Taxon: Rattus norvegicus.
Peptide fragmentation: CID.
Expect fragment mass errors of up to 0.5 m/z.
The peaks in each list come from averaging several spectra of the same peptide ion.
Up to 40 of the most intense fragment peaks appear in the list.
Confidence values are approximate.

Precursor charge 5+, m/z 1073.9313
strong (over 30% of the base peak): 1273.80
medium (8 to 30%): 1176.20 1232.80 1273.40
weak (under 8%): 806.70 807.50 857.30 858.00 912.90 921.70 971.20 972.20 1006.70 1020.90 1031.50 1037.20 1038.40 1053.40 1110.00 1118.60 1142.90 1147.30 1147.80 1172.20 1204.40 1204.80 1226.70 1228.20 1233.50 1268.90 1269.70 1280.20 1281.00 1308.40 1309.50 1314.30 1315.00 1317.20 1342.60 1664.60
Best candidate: LYYNLDDIAYVGKPLIDIETEALKDSEEDVVETPAVAHDEHTHQEIK
Confidence: 60%
Also possible: something else (40%)
Annotated peaks: 1273.80 (y10) | 921.70 (y16^2) | 1280.20 (y34^3)